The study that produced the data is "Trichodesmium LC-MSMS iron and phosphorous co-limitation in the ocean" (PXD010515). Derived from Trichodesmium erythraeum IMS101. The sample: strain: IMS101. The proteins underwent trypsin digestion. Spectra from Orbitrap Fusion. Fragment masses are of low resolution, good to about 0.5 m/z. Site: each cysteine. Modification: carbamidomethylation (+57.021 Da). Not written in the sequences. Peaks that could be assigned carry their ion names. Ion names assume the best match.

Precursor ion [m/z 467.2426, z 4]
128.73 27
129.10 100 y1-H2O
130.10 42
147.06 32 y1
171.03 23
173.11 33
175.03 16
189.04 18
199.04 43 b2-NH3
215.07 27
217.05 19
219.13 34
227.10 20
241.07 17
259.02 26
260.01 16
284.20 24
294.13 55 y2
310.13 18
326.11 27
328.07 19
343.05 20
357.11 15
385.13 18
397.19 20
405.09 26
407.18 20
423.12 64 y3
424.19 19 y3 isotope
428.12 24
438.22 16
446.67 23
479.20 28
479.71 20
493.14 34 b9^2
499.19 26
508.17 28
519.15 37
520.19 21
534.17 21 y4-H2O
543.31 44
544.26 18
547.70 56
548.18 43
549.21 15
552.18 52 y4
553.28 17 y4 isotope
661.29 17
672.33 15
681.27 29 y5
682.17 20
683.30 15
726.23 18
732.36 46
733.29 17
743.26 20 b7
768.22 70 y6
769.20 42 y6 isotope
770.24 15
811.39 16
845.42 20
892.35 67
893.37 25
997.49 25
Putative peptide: KSDNGKLELLSEEEFK (prob. 99%)
Modifications: none | Error: -0.3 ppm | Backbone bonds with an ion: 8 of 15 | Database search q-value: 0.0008 | Protein's organism: Trichodesmium erythraeum | Neutral mass: 1864.941 Da | Order not fixed by the main ion series: K1-L7, E8-L9